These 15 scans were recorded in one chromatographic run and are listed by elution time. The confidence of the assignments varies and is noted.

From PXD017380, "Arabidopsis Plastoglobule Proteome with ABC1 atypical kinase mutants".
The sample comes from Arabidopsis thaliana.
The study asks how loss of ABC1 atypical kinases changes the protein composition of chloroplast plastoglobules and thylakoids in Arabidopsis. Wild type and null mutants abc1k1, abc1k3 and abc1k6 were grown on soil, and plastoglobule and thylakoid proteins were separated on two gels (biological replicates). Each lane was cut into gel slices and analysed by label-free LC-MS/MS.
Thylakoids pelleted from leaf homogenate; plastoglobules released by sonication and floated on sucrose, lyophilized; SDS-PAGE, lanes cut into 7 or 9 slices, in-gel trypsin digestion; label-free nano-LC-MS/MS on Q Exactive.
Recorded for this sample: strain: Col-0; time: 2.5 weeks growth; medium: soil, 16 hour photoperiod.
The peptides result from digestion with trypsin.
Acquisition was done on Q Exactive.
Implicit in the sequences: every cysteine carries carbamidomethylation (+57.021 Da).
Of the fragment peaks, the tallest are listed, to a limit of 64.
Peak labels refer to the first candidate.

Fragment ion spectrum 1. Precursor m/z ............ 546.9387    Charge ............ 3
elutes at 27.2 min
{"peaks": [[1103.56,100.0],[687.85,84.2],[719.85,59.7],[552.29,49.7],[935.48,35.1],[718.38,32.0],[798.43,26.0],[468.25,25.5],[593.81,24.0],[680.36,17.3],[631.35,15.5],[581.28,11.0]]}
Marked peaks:
798.43: y6
935.48: y7 +H
468.25: y7 2+
1103.56: y9 +PA
552.29: y9 2+
719.85: y12 2+ +STM(ox)
687.85: y12-CH4SO 2+
680.36: int(PAHFQV)
Peptide: TVSTM(ox)PAHFQVNYK
How sure: highly likely, 90%
Lower-ranked matches: none found
Chemical formula: C73H111N19O22S | Intensity explained: 83% | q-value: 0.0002

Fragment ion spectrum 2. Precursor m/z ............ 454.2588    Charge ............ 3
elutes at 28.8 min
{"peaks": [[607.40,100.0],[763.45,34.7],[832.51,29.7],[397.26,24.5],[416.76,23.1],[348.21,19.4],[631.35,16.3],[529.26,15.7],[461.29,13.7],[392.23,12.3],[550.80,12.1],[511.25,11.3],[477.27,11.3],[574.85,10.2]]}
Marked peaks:
397.26: y3 +HLK
607.40: y5 +PI
832.51: y7 +PQ
416.76: y7 2+
529.26: b5
461.29: int(PIHL)
Peptide: IDVSNPQPIHLK
How sure: highly likely, 90%
Lower-ranked matches: none found
Chemical formula: C61H101N17O18 | Intensity explained: 62% | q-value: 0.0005

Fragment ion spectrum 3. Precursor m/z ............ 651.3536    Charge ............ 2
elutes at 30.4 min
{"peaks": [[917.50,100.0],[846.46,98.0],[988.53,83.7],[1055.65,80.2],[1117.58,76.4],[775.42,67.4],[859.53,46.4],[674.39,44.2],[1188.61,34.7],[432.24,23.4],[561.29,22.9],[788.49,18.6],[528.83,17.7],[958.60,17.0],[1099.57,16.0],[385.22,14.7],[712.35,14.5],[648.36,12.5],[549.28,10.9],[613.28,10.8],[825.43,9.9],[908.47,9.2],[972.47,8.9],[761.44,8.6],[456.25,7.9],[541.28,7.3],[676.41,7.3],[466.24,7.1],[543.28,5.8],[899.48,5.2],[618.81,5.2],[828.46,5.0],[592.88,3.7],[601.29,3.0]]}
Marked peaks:
432.24: y4
561.29: y5 +E
775.42: y7 +TL
846.46: y8 +A
917.50: y9 +A
988.53: y10 +A
1117.58: y11 +E
1188.61: y12 +A
385.22: b4
456.25: b5 +A
543.28: y5-H2O
828.46: y8-H2O
899.48: y9-H2O
1099.57: y11-H2O
Peptide: LAEAAATLEEGVK
How sure: almost certain, 99%
Lower-ranked matches: none found
Chemical formula: C56H96N14O21 | Intensity explained: 62% | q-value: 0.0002

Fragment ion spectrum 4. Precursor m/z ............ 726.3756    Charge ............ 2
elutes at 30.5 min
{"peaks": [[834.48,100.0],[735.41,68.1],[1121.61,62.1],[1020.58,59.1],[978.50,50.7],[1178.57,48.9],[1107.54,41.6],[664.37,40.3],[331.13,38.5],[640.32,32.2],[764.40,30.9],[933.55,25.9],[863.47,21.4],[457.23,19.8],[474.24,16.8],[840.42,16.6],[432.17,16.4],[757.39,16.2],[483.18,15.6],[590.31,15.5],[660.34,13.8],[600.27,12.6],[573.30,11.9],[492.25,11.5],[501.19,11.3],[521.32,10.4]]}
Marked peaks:
664.37: y6
735.41: y7 +A
834.48: y8 +V
933.55: y9 +V
1020.58: y10 +S
1121.61: y11 +T
331.13: b3 +NSE
432.17: b4 +T
590.31: y5-NH3
660.34: y13-H2O 2+
501.19: b5-H2O
600.27: b6-H2O
Peptide: NSETSVVAGYTVPK
How sure: highly likely, 90%
Lower-ranked matches: none found
Chemical formula: C63H102N16O23 | Intensity explained: 57% | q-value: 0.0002

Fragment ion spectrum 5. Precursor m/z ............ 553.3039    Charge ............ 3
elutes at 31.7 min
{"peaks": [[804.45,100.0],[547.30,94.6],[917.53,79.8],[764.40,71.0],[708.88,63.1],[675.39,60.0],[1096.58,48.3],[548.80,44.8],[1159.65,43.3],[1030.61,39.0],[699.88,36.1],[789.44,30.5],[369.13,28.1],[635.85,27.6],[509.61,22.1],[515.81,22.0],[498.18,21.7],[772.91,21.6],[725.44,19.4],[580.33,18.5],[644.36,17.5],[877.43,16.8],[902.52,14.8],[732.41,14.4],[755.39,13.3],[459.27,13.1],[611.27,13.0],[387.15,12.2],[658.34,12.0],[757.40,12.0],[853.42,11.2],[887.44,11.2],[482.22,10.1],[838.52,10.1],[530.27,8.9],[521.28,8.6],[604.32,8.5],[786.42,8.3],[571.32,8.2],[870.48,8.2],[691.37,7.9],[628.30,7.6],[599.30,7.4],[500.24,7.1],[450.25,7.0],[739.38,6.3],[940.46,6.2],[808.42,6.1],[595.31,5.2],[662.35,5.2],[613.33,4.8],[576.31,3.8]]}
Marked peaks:
450.25: y3 +FQR
547.30: y4 +P
675.39: y5 +K
804.45: y6 +E
917.53: y7 +I
459.27: y7 2+
1030.61: y8 +L
515.81: y8 2+
1159.65: y9 +E
580.33: y9 2+
644.36: y10 2+ +Q
708.88: y11 2+ +E
772.91: y12 2+ +Q
628.30: b5
530.27: y4-NH3
786.42: y6-H2O
571.32: y9-H2O 2+
635.85: y10-NH3 2+
699.88: y11-H2O 2+
764.40: y12-NH3 2+
482.22: b4-NH3
611.27: b5-NH3
387.15: int(EQE)
Peptide: LQEQELIEKPFQR
How sure: almost certain, 99%
Lower-ranked matches: none found
Chemical formula: C74H120N20O23 | Intensity explained: 65% | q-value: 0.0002

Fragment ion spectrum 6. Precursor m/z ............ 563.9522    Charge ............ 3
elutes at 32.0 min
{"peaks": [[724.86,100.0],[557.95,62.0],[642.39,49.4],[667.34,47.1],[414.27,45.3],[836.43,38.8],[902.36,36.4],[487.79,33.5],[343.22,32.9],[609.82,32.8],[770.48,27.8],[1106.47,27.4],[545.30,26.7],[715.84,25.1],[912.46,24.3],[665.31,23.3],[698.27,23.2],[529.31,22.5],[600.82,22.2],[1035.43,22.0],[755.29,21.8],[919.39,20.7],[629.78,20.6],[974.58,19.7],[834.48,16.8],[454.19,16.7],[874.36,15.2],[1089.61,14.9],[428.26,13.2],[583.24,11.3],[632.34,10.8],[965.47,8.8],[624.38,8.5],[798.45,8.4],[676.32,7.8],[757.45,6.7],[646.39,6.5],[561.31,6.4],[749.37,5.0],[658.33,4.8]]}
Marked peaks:
414.27: y4
529.31: y5 +D
642.39: y6 +L
770.48: y7 +K
974.58: y9 +GF
487.79: y9 2+
1089.61: y10 +D
545.30: y10 2+
609.82: y11 2+ +E
667.34: y12 2+ +D
724.86: y13 2+ +D
624.38: y6-H2O
600.82: y11-H2O 2+
658.33: y12-H2O 2+
715.84: y13-H2O 2+
454.19: b4-H2O
583.24: b5-H2O
698.27: b6-H2O
755.29: b7-H2O
902.36: b8-H2O
629.78: b11-H2O 2+
665.31: b12-H2O 2+
557.95: p-H2O 3+
Peptide: QIDDEDGFKLDAPVK
How sure: almost certain, 99%
Lower-ranked matches: none found
Chemical formula: C74H116N18O27 | Intensity explained: 72% | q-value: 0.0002

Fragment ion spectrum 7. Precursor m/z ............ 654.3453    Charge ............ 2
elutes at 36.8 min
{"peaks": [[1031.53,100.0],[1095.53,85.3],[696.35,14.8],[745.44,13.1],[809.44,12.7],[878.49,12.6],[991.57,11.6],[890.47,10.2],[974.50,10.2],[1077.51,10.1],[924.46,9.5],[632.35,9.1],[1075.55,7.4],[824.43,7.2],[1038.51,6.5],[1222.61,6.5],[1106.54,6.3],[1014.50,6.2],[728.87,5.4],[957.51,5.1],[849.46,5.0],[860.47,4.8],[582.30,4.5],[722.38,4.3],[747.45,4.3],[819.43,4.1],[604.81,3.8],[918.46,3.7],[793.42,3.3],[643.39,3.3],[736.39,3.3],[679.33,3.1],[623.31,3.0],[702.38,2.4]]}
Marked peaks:
696.35: y5
809.44: y6 +L
924.46: y7 +D
1038.51: y8 +N
1095.53: y9 +G
604.81: y10 2+ +I
632.35: y5-CH4SO
679.33: y5-NH3
745.44: y6-CH4SO
860.47: y7-CH4SO
974.50: y8-CH4SO
1031.53: y9-CH4SO
1077.51: y9-H2O
Peptide: VIGNDLNM(ox)IFR
How sure: almost certain, 99%
Lower-ranked matches: none found
Chemical formula: C57H94N16O17S | Intensity explained: 70% | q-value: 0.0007

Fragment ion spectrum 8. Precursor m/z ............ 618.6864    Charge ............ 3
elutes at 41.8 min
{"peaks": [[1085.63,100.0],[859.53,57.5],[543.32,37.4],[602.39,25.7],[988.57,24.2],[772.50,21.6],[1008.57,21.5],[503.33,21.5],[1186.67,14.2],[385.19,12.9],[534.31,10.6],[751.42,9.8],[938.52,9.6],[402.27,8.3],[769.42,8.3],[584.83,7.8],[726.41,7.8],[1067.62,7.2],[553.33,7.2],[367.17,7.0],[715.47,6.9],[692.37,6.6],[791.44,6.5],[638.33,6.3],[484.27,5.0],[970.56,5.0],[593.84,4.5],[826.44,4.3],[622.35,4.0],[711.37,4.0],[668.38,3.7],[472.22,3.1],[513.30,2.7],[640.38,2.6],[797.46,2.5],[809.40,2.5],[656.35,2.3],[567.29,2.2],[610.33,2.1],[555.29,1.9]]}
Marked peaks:
402.27: y4
602.39: y6 +VT
715.47: y7 +L
772.50: y8 +G
859.53: y9 +S
988.57: y10 +E
1085.63: y11 +P
543.32: y11 2+
1186.67: y12 +T
593.84: y12 2+
668.38: b6
769.42: b7 +T
970.56: y10-H2O
1067.62: y11-H2O
534.31: y11-H2O 2+
584.83: y12-H2O 2+
726.41: y14-H2O 2+
751.42: b7-H2O
385.19: int(PWT)
472.22: int(SPWT)
Peptide: LLASPWTPESGLVTAALK
How sure: highly likely, 90%
Lower-ranked matches: none found
Chemical formula: C86H140N20O25 | Intensity explained: 75% | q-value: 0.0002

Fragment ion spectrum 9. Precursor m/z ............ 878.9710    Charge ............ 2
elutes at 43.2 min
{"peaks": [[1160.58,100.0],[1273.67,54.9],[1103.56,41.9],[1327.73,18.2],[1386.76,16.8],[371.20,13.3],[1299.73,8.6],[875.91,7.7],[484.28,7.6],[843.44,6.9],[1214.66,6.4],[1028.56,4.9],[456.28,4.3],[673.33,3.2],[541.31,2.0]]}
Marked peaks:
673.33: y5
843.44: y7 +GI
1103.56: y9 +PY
1160.58: y10 +G
1273.67: y11 +L
1386.76: y12 +I
371.20: b4
484.28: b5 +I
456.28: a5
Peptide: GAIEILGPYGISYTFR
How sure: highly likely, 90%
Lower-ranked matches: none found
Chemical formula: C83H125N19O23 | Intensity explained: 84% | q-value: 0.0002

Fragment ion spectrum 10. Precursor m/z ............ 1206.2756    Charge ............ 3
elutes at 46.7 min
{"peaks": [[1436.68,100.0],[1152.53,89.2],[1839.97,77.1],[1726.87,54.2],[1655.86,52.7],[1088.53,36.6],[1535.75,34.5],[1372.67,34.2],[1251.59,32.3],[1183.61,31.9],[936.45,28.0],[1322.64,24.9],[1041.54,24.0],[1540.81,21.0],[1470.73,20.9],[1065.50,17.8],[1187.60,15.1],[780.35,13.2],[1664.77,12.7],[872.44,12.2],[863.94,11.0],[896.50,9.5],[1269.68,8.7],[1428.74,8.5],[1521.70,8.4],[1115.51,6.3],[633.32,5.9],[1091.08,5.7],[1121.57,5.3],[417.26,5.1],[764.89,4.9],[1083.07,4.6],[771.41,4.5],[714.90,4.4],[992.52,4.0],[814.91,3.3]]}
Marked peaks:
633.32: y5
780.35: y6 +M(ox)
936.45: y8 +GV
1065.50: y9 +E
1152.53: y10 +S
1251.59: y11 +V
1322.64: y12 +A
1436.68: y13 +N
1535.75: y14 +V
896.50: b8
1269.68: b11 +PFE
1540.81: b14 +SAL
1655.86: b15 +D
1726.87: b16 +A
863.94: b16 2+
1839.97: b17 +L
1041.54: b19 2+ +NQ
1091.08: b20 2+ +V
1183.61: b22 2+ +NA
1088.53: y10-CH4SO
1187.60: y11-CH4SO
1372.67: y13-CH4SO
Peptide: VVQLTAFHPFESALDALNQVNAVSEGVM(ox)TDELR
How sure: highly likely, 90%
Lower-ranked matches: none found
Chemical formula: C158H250N42O53S | Intensity explained: 87% | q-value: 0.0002

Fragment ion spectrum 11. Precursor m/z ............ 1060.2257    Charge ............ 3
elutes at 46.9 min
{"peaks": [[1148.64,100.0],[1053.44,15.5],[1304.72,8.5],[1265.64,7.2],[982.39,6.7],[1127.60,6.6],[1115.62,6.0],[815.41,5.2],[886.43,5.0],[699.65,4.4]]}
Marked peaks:
1148.64: y12
1304.72: y14 +GV
1115.62: b11
815.41: b8-NH3
886.43: b9-NH3
Peptide: GFATIDNLALVNVEGTGMAGVPGTASAIFSAVK
How sure: about even, 60%
Lower-ranked matches: none found

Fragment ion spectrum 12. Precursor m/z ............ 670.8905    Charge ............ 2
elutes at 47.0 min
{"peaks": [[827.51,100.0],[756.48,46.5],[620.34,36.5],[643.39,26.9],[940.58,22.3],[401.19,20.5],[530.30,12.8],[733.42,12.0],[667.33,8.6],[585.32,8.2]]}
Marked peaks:
643.39: y5
756.48: y6 +L
827.51: y7 +A
Peptide: VDWIALINQLR
How sure: almost certain, 99%
Lower-ranked matches: none found
Chemical formula: C62H101N17O16 | Intensity explained: 59% | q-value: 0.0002

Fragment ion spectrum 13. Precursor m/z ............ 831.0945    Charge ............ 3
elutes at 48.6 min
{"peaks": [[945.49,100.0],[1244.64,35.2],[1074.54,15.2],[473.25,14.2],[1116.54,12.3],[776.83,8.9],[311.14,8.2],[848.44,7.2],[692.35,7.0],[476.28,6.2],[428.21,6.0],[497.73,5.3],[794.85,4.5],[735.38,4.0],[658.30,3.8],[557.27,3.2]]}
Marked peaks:
476.28: y4
692.35: y6 +TD
848.44: y8 +GV
945.49: y9 +P
473.25: y9 2+
1074.54: y10 +E
1244.64: y12 +GL
428.21: b4
557.27: b5-H2O
1116.54: b10-H2O
Peptide: EAQVFDPFSILGLEPGVTDSEIK
How sure: highly likely, 90%
Lower-ranked matches: none found
Chemical formula: C113H175N25O38 | Intensity explained: 86% | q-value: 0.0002

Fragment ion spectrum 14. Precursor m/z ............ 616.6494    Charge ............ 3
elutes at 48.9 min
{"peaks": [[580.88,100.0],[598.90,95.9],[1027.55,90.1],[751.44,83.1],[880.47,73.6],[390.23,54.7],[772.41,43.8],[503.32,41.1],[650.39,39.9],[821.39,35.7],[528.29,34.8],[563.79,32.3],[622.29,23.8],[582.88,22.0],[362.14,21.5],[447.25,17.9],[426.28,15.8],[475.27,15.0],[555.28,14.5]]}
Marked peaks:
390.23: y4
503.32: y5 +I
650.39: y6 +F
751.44: y7 +T
880.47: y8 +E
1027.55: y9 +F
622.29: b5
821.39: b7 +QA
362.14: int(DVM(ox))
Peptide: FIDVM(ox)QAFETFITAAK
How sure: highly likely, 90%
Lower-ranked matches: none found
Chemical formula: C86H130N18O25S | Intensity explained: 54% | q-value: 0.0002

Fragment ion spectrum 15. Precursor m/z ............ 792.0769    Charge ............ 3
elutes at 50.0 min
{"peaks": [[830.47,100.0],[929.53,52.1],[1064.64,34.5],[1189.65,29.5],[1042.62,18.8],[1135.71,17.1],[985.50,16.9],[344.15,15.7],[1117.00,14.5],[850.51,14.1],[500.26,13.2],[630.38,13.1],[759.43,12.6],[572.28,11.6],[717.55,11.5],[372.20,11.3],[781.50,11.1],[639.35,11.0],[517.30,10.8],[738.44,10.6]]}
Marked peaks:
517.30: y4
630.38: y5 +L
759.43: y6 +E
830.47: y7 +A
929.53: y8 +V
1042.62: y9 +L
1189.65: y10 +M(ox)
500.26: y4-NH3
Peptide: GENVDDLLETVM(ox)LVAELQELK
How sure: highly likely, 90%
Lower-ranked matches: none found
Chemical formula: C102H172N24O38S | Intensity explained: 58% | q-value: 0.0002